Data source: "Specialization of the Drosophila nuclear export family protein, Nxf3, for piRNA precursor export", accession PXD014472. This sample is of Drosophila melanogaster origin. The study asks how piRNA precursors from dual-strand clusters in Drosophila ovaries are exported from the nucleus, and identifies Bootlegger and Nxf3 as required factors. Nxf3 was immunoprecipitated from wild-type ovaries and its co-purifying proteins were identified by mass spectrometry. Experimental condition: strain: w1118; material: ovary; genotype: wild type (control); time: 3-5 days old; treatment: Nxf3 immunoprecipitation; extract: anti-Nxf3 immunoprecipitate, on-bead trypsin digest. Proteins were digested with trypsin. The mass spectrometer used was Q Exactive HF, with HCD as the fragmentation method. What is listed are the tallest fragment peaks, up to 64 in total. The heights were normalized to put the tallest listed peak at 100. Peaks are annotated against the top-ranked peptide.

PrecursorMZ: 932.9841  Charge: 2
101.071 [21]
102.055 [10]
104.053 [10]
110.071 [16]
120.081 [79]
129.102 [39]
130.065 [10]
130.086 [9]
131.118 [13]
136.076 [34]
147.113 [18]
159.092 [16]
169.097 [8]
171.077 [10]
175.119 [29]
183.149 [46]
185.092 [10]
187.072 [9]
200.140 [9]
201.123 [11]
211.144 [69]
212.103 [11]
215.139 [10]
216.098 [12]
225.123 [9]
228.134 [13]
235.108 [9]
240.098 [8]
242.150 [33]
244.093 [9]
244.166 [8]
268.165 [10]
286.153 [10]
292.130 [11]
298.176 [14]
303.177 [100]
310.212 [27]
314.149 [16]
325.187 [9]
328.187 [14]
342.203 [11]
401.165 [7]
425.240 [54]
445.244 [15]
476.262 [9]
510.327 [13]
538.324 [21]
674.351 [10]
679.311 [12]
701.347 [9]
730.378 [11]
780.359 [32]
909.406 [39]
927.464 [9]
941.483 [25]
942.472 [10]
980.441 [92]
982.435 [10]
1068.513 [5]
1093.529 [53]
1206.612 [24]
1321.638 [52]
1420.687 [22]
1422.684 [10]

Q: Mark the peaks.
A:
Imm-Q	101.071
Imm-E	102.055
Imm-F	120.081
y1	175.119
int. PL-CO	183.149
int. SP	185.092
int. PL	211.144
int. TN	216.098
b2	235.108
int. DQ	244.093
y2-NH3	286.153
int. SPL	298.176
y2	303.177
int. PLV	310.212
b3-H2O	314.149
int. LVD	328.187
int. DLI	342.203
int. PLVD	425.240
b4	445.244
int. PLVDL	538.324
y5	679.311
y6	780.359
y7	909.406
y8	980.441
y9	1093.529
y10	1206.612
y11	1321.638

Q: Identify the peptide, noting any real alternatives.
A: FSPLVDLIAETNFDQR
Assignment confidence: good

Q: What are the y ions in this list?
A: y1, y2, y5, y6, y7, y8, y9, y10 and y11.

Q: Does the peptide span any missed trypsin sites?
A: No missed sites.

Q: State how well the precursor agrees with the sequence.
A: Theoretical m/z = 932.9756, thus error = +9.1 ppm.